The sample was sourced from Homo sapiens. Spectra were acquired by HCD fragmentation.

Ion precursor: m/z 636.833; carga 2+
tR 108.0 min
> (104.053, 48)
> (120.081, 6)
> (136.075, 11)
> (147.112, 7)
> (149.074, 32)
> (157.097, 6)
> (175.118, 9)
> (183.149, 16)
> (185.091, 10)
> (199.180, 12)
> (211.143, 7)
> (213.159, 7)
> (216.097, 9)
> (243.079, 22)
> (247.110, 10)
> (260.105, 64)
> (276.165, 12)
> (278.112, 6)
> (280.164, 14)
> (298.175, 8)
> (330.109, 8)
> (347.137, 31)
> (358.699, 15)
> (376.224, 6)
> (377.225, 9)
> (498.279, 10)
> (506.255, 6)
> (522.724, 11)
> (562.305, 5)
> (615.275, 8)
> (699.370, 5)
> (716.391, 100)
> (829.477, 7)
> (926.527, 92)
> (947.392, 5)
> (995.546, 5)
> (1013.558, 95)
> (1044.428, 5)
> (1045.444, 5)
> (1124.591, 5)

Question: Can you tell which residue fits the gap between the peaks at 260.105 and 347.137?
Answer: The residue mass of serine (S) is 87.032, which matches the gap of 87.032.

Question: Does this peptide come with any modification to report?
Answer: No, none.

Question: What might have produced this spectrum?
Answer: MQSPIPLTETR (confidence 0.99)

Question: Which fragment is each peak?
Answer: y6 = 716.391 | y9 = 1013.558 | y8 = 926.527 | b2 = 260.105 | imm. M = 104.053 | b3 = 347.137 | b2-NH3 = 243.079 | int PI-CO = 183.149 | y6++ = 358.699 | int SPI-H2O = 280.164 | y2 = 276.165 | y9-H2O++ = 498.279 | int SP = 185.091 | int QS = 216.097 | y1 = 175.118 | int SPI = 298.175 | b3-NH3 = 330.109 | int PI = 211.143 | y7 = 829.477 | y4 = 506.255 | int SP-CO = 157.097 | y10-H2O++ = 562.305 | y6-NH3 = 699.370 | y10-NH3 = 1124.591 | y9-H2O = 995.546

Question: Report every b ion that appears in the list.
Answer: b2 and b3.

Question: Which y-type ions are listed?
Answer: y1, y2, y4, y6, y7, y8 and y9.

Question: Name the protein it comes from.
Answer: Cytoplasmic tRNA 2-thiolation protein 2 (CTU2, Q2VPK5), residues 417 to 427.

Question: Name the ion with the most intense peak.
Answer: m/z 716.391 represents y6, namely the last 6 residues (PLTETR), charge 1+.